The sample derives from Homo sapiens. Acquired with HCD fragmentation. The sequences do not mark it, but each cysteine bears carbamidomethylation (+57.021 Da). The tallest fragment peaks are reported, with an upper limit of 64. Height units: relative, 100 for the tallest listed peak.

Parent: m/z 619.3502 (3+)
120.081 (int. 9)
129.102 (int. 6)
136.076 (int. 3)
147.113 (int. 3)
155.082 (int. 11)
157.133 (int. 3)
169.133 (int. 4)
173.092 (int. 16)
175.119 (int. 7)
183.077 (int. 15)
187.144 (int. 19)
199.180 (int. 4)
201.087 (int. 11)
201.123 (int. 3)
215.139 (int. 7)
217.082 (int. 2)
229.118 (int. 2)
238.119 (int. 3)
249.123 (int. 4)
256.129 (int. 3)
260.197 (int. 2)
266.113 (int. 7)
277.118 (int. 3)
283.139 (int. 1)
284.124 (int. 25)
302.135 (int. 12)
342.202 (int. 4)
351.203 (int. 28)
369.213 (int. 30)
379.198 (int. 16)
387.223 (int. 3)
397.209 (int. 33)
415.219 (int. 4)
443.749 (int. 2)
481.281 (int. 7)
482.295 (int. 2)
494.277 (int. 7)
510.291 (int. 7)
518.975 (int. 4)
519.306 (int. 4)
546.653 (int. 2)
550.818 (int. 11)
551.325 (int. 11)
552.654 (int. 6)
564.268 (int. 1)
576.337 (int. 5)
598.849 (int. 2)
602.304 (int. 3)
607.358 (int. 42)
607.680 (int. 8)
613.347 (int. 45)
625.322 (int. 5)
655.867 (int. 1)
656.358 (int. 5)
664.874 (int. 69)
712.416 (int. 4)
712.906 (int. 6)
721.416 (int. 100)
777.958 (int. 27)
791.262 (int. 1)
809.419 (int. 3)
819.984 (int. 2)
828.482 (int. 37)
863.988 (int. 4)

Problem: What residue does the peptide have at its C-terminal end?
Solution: Arginine (R)

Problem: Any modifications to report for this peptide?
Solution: Modifications to report: none.

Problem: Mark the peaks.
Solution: 173.092 is a2; 175.119 is y1; 183.077 is b2-H2O; 187.144 is TI-CO internal; 201.087 is b2; 201.123 is ID-CO internal; 215.139 is TI internal; 229.118 is ID internal; 284.124 is b3-H2O; 302.135 is b3; 342.202 is IID internal; 387.223 is a4; 397.209 is b4-H2O; 415.219 is b4; 443.749 is y7^2; 494.277 is y8^2; 510.291 is b5-H2O; 518.975 is y13^3; 519.306 is y13^3 13C; 550.818 is y9^2; 551.325 is y9^2 13C; 552.654 is y14^3; 576.337 is y15^3; 598.849 is y10-NH3^2; 602.304 is y5; 607.358 is y10^2; 613.347 is precursor-H2O^3; 625.322 is b6-H2O; 655.867 is y11-H2O^2; 656.358 is y11-NH3^2; 664.874 is y11^2; 712.416 is y12-H2O^2; 712.906 is y12-NH3^2; 721.416 is y12^2; 777.958 is y13^2; 828.482 is y14^2

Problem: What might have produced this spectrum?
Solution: EATIIDILTKRNNAQR - 99%